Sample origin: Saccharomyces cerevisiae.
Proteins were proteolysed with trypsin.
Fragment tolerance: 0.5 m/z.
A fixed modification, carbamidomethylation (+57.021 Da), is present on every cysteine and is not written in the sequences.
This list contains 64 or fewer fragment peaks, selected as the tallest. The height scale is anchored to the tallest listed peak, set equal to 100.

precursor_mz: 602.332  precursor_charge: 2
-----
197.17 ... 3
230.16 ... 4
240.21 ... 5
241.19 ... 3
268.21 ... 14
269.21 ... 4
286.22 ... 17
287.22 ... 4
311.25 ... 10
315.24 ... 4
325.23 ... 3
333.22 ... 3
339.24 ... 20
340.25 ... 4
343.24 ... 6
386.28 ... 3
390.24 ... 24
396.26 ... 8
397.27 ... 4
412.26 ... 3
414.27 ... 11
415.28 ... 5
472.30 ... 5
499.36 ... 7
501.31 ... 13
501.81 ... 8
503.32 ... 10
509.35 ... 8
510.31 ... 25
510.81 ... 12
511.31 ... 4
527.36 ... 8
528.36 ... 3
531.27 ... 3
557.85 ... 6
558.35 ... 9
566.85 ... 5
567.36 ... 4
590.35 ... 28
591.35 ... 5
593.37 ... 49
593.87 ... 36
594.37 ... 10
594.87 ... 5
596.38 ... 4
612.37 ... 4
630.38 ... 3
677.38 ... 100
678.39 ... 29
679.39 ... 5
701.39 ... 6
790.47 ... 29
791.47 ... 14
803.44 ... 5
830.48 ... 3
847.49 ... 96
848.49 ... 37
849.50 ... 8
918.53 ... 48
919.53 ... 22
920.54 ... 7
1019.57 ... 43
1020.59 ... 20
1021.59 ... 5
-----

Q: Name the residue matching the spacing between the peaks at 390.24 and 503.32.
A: The step is 113.08; leucine or isoleucine (L/I) has residue mass 113.08 and matches it.

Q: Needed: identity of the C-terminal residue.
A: Lysine (K).

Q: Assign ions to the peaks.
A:
  333.22 y(3)
  390.24 y(4)
  503.32 y(5)
  590.35 y(6)
  677.38 y(7)
  790.47 y(8)
  847.49 y(9)
  918.53 y(10)
  1019.57 y(11)
  566.85 y(12)(2+)
  286.22 b(3)
  414.27 b(5)
  527.36 b(6)
  701.39 b(8)
  315.24 y(3)-H2O
  830.48 y(9)-NH3
  501.31 y(11)-H2O(2+)
  268.21 b(3)-H2O
  339.24 b(4)-H2O
  396.26 b(5)-H2O
  509.35 b(6)-H2O
  596.38 b(7)-H2O
  386.28 a(5)
  499.36 a(6)
  510.31 y(11)(2+) or b(6)-NH3
  593.37 p-H2O(2+)
  528.36 b(6) iso1
  591.35 y(6) iso1
  678.39 y(7) iso1
  791.47 y(8) iso1
  848.49 y(9) iso1
  919.53 y(10) iso1
  1020.59 y(11) iso1

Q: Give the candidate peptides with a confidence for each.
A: ALTAGLSSLGDAK (99%)

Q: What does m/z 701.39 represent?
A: The m/z 701.39 peak is b(8), meaning the first 8 residues (ALTAGLSS), charge 1+.

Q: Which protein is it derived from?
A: Protein CCC1 (CCC1, P47818), residues 117 to 129.